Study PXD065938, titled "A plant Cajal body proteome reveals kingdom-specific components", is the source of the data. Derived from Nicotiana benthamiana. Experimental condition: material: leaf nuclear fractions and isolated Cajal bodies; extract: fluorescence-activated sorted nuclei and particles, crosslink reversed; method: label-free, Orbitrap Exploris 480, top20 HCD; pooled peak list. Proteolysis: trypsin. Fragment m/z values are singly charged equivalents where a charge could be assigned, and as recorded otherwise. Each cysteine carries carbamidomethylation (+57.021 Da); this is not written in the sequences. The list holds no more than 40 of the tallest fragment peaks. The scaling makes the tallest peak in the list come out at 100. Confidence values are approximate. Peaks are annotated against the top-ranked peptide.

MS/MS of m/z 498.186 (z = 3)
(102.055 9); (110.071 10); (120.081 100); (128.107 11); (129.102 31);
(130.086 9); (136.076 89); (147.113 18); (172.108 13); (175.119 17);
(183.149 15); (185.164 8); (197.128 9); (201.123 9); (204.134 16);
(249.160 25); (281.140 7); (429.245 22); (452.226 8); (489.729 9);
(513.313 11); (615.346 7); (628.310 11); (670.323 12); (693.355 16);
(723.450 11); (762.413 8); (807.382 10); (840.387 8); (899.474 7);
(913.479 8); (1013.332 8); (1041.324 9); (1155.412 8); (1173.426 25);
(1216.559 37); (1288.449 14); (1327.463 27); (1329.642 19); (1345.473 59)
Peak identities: [(175.119, "y1"), (452.226, "y4"), (1173.426, "y11"), (1288.449, "y12"), (1345.473, "y13"), (1041.324, "b10"), (1155.412, "y11-H2O"), (1327.463, "y13-H2O"), (1013.332, "a10"), (120.081, "F immonium"), (136.076, "Y immonium")]
Best hit: FGDYGYGGGEYGGR with a calcium ion in place of two protons (+37.947 Da); the site is not settled
Confidence: 30%
Observed mass: 1491.536 Da